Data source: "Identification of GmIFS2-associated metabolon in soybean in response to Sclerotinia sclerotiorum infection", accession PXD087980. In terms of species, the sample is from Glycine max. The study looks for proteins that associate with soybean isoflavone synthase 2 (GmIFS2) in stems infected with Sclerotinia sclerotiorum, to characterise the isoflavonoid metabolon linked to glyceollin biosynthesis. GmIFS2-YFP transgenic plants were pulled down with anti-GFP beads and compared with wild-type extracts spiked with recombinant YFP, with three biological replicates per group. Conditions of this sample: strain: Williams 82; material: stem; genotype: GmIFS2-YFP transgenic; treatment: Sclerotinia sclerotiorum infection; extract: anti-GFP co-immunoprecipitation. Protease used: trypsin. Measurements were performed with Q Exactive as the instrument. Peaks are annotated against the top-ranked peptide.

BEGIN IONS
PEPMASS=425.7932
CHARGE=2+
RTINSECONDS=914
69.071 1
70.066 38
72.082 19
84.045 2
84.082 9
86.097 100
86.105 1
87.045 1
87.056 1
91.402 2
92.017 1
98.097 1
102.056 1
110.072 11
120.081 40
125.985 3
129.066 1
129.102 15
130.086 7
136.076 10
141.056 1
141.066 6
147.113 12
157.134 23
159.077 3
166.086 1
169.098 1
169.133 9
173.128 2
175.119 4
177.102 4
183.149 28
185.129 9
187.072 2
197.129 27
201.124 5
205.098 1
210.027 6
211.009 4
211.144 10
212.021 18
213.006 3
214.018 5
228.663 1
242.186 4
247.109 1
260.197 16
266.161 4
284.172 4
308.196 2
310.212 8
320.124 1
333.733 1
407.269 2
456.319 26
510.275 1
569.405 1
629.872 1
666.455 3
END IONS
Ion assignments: 147.113 y_1+, 260.197 y_2+, 456.319 y_4+, 228.663 y_4++, 569.405 y_5+, 666.455 y_6+, 333.733 y_6++, 185.129 b_2+, 129.102 y_1-H2O+, 130.086 y_1-NH3+, 242.186 y_2-H2O+, 157.134 a_2+, 169.098 int. AP, 169.133 int. PV-CO, 183.149 int. PI-CO, 197.129 int. PV, 211.144 int. PI, 308.196 int. PIP, 310.212 int. IPV, 407.269 int. PIPV, 70.066 imm(P), 72.082 imm(V), 84.082 imm(K-NH3), 86.097 imm(L/I)
Assignment: IAPIPVIK
Match probability: 98%
Other possibilities: none
Modified residues: none
Calculated mass: 849.5688 Da
Mass error: +3.6 ppm
Matched intensity: 71%
Bonds covered: 5 of 7
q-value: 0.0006
Order taken from the database: I1-A2, P5-V6